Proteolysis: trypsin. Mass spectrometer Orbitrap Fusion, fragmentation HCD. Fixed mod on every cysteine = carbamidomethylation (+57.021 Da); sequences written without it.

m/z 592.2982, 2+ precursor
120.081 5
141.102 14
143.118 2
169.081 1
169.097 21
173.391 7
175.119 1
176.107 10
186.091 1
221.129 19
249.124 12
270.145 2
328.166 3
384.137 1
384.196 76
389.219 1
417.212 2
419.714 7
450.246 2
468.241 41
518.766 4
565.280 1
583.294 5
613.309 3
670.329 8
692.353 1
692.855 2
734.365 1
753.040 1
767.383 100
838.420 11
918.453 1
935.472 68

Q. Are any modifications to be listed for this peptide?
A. None to report.

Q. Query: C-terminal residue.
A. Arginine (R).

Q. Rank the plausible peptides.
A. FTPAPGYFQR
ID confidence: almost certain

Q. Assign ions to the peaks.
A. 175.119 -> y1+, 450.246 -> y3+, 613.309 -> y4+, 670.329 -> y5+, 767.383 -> y6+, 384.196 -> y6++, 838.420 -> y7+, 419.714 -> y7++, 935.472 -> y8+, 468.241 -> y8++, 518.766 -> y9++, 249.124 -> b2+, 417.212 -> b4+, 918.453 -> y8-NH3+, 328.166 -> b3-H2O+, 221.129 -> a2+, 389.219 -> a4+, 583.294 -> prec-H2O++, 141.102 -> PA-CO internal, 169.097 -> PA internal, 270.145 -> TPA internal, 120.081 -> F immonium

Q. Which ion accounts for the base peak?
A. That's y6+ at m/z 767.383, in other words the last 6 residues (PGYFQR), charge 1+.

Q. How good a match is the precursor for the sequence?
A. Calc. m/z 592.2984, error -0.3 ppm.

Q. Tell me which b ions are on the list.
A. b2 and b4.

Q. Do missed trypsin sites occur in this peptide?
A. The peptide contains none.